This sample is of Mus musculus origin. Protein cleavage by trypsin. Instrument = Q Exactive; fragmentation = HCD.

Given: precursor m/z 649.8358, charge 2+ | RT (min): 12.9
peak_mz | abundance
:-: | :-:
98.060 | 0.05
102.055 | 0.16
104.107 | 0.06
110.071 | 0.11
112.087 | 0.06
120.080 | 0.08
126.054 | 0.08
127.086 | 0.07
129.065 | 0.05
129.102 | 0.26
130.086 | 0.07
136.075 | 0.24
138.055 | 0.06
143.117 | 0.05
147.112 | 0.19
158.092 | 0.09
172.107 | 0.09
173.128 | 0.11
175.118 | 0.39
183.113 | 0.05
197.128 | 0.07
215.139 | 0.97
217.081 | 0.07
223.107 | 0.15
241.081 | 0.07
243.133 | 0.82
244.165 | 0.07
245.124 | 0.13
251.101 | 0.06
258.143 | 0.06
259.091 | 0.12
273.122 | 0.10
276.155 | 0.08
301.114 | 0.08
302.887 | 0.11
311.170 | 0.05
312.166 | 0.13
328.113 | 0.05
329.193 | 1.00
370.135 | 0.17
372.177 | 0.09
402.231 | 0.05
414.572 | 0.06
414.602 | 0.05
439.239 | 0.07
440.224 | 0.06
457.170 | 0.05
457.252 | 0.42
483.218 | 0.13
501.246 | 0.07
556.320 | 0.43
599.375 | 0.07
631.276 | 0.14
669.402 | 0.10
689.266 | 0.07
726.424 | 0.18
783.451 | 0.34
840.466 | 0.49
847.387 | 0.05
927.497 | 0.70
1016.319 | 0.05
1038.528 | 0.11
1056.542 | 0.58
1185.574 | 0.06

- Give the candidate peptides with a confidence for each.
  LEESGGGLVQPGR (0.99)

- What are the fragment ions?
  102.055	imm(E)
112.087	imm(R-NH3)
158.092	y1-NH3
175.118	y1
215.139	a2
217.081	ES internal
241.081	EE-H2O internal
243.133	b2
259.091	EE internal
312.166	y3-NH3
329.193	y3
372.177	b3
439.239	y4-H2O
440.224	y4-NH3
457.252	y4
556.320	y5
669.402	y6
726.424	y7
783.451	y8
840.466	y9
927.497	y10
1038.528	y11-H2O
1056.542	y11
1185.574	y12

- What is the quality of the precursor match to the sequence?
  The error is -4.3 ppm relative to the theoretical m/z of 649.8386.

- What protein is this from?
  Ig heavy chain V region AMPC1 (P01803), residues 4 to 16.

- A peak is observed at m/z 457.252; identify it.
  Identity of m/z 457.252: y4 - the last 4 residues (QPGR), charge 1+.

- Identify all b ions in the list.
  b2 and b3.